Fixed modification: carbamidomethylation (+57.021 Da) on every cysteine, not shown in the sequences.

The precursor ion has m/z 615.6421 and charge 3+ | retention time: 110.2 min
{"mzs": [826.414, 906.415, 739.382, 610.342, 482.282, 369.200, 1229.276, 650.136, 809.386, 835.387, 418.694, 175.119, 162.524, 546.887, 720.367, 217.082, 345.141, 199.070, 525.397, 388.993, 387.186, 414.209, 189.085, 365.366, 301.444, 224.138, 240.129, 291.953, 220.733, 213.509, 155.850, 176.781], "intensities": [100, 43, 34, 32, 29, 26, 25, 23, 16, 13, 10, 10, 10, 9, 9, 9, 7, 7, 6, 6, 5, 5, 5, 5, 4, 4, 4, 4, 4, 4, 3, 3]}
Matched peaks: 826.414 is y7, 906.415 is b8, 739.382 is y6, 610.342 is y5, 482.282 is y4, 369.200 is y3, 809.386 is y7-NH3, 835.387 is b7, 175.119 is y1, 720.367 is b6, 217.082 is b2, 345.141 is int. SEQ, 199.070 is b2-H2O, 387.186 is int. DALS, 189.085 is a2
Top hit: DTDKFLDALSEQLGHR (confident, 99%)
Formula: C79H125N23O28 | Precursor error: -1.1 ppm | Bonds covered: 10 of 15 | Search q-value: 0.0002 | Measured neutral mass: 1843.904 Da | Order taken from the database: D1-T2, D3-L6, G14-H15

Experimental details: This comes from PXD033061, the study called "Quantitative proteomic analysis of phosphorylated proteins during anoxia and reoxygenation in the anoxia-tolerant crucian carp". The material is from Carassius carassius. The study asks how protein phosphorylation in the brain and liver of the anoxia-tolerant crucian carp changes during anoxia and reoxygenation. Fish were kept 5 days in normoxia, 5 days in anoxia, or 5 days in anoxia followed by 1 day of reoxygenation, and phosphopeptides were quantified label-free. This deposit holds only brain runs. Conditions of this sample: material: brain; extract: phosphopeptides (TiO2 enrichment). Protein cleavage by trypsin. Instrument of acquisition: Q Exactive.